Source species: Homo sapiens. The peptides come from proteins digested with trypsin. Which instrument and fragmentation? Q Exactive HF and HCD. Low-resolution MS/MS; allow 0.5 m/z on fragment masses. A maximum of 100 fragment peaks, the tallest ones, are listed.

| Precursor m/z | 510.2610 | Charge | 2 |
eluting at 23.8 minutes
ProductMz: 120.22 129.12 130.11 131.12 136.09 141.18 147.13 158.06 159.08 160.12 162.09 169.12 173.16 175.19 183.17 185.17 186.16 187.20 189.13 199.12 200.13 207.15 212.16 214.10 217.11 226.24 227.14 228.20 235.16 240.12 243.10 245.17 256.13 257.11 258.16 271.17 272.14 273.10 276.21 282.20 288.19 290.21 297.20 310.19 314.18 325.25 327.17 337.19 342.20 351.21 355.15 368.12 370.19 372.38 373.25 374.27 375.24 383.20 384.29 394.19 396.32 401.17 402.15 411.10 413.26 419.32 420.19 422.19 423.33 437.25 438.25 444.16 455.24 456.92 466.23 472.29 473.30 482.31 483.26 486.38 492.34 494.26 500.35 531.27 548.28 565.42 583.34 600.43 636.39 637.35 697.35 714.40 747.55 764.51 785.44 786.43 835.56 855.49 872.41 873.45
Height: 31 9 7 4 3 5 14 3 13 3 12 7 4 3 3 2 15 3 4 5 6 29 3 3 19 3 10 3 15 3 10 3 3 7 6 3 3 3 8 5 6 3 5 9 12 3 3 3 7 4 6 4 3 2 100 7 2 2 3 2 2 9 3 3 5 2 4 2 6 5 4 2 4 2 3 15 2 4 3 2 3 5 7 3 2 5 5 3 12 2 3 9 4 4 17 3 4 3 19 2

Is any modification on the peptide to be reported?
The answer is no.

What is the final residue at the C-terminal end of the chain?
It is lysine (K).

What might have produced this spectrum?
1. FSANQVPEK	99%

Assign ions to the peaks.
129.12: y1-H2O, 147.13: y1, 207.15: a2, 217.11: b2-H2O, 235.16: b2, 276.21: y2, 288.19: b3-H2O, 373.25: y3, 374.27: y3 iso1, 420.19: b4, 455.24: y4-NH3, 472.29: y4, 473.30: y4 iso1, 531.27: b5-NH3, 548.28: b5, 583.34: y5-NH3, 600.43: y5, 697.35: y6-NH3, 714.40: y6, 785.44: y7, 786.43: y7 iso1, 872.41: y8

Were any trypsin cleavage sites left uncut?
The peptide contains none.

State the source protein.
All-trans-retinol 13,14-reductase (RETSAT, Q6NUM9), residues 59 to 67.

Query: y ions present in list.
y1, y2, y3, y4, y5, y6, y7 and y8.

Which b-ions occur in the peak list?
b2, b4 and b5.